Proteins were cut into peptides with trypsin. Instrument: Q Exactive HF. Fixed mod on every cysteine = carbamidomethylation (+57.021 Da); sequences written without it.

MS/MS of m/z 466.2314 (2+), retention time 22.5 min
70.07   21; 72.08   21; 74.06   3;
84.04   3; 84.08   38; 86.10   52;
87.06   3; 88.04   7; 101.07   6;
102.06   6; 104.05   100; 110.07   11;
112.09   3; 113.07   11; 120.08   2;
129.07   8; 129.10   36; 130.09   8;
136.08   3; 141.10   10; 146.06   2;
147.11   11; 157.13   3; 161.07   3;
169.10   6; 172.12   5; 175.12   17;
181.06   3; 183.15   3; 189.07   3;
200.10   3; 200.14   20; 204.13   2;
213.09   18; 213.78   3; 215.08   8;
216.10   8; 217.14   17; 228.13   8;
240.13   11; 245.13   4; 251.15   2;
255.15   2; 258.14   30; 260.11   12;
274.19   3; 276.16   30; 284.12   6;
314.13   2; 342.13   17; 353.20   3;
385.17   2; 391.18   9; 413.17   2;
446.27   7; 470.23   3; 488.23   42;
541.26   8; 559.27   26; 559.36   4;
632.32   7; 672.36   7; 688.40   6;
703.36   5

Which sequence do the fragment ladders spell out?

The precursor appears at m/z 466.2314 with charge 2+; its neutral mass is 930.448 Da.

The y series is read from the C-terminus and starts from water plus a proton (19.018):
y1 147.11: +128.09 = K
y2 276.16: +129.05 = E
y3 391.18: +115.02 = D
y4 488.23: +97.05 = P
y5 559.27: +71.04 = A
y6 672.36: +113.09 = L/I
End of the y ladder to MH+: 259.10 = a gap (could be C(+57.02) + V, or M + Q, in either order)

b ions read from the N-terminal end; the starting point is a proton (1.007):
b? 129.07: +128.06 = a gap (could be Q, or A + G, in either order)
b? 260.11: +131.04 = M

Sequence with mass gaps: (128.06 Da)MLAPDEK. L is written for L/I.

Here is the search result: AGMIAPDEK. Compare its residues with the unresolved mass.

Gap 128.06 -> AG (128.059)
Total: 930.448 Da calculated, 930.448 Da from the precursor.

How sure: high, 99%
Annotation:
mz,ion
147.11,y1
276.16,y2
391.18,y3
488.23,y4
559.27,y5
672.36,y6
129.07,b2
260.11,b3
129.10,y1-H2O
130.09,y1-NH3
258.14,y2-H2O
470.23,y4-H2O
541.26,y5-H2O
101.07,a2
141.10,int AP-CO
161.07,int GM-CO
169.10,int AP
189.07,int GM
213.09,int PD
284.12,int APD
342.13,int PDE
413.17,int APDE
70.07,imm(P)
84.04,imm(E-H2O)
84.08,imm(K-NH3)
86.10,imm(L/I)
88.04,imm(D)
102.06,imm(E)
104.05,imm(M)